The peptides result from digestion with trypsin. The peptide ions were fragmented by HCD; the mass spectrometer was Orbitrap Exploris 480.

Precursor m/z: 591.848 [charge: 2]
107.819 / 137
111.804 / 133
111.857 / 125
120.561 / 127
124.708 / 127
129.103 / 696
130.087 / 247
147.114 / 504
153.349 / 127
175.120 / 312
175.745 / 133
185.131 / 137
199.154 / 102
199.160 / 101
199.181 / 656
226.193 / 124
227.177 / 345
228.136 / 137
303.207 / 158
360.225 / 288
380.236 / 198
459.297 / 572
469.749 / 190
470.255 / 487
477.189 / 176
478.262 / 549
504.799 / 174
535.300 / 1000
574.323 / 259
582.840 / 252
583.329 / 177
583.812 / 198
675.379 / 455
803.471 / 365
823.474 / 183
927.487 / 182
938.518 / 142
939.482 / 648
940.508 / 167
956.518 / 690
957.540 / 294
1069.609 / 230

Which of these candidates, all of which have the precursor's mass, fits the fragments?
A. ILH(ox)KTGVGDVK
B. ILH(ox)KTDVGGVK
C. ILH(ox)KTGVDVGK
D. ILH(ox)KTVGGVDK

ILH(ox)KTDVGGVK, choice B.

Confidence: 90%
Annotation: 129.10 y1-18 | 130.09 y1-17 | 147.11 y1 | 199.18 a2 | 227.18 b2 | 303.21 y3 | 360.23 y4 | 380.24 b3 | 459.30 y5 | 470.26 y9-17^2+ | 535.30 y10^2+ | 574.32 y6 | 582.84 parent-18^2+ | 583.33 parent-17^2+ | 675.38 y7 | 803.47 y8 | 823.47 b7 | 938.52 y9-18 | 939.48 y9-17 | 956.52 y9 | 1069.61 y10